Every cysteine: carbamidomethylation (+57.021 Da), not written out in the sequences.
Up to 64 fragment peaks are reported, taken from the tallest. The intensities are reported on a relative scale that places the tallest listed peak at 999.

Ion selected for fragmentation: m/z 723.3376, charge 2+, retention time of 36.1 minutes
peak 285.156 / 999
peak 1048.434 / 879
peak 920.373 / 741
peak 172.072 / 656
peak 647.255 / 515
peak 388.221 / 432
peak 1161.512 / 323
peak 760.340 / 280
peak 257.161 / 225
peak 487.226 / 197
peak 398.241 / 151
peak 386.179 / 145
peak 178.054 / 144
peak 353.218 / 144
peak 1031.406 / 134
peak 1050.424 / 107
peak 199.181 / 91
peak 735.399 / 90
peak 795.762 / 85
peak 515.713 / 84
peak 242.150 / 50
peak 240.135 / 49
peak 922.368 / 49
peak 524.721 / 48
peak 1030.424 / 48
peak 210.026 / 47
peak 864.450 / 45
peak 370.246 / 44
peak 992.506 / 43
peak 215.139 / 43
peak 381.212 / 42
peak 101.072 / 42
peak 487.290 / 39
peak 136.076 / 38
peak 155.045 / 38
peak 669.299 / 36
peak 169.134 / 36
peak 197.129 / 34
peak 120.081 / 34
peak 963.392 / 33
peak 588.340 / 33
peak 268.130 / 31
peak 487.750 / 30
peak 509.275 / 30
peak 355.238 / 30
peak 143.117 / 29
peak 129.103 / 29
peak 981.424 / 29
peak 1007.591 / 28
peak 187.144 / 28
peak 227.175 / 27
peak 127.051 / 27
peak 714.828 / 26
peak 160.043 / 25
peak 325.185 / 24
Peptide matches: {"GNLLQCICTGN[Ammonia-loss]GR": "moderate, 70%"}
Annotation: 101.072 = Q immonium | 155.045 = b2-NH3 | 172.072 = b2 | 199.181 = internal LL-CO | 227.175 = internal LL | 242.150 = internal LQ | 257.161 = a3 | 268.130 = b3-NH3 | 285.156 = b3 | 370.246 = a4 | 381.212 = b4-NH3 | 386.179 = y4 | 398.241 = b4 | 487.226 = y5 | 509.275 = b5-NH3 | 515.713 = y9-H2O 2+ | 524.721 = y9 2+ | 647.255 = y6 | 669.299 = b6-NH3 | 714.828 = parent-NH3 2+ | 760.340 = y7 | 920.373 = y8 | 1030.424 = y9-H2O | 1031.406 = y9-NH3 | 1048.434 = y9 | 1161.512 = y10

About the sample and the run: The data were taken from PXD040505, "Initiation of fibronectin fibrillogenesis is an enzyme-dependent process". Sample source (organism): Homo sapiens. The digest was prepared with trypsin. For these spectra the fragmentation method was HCD.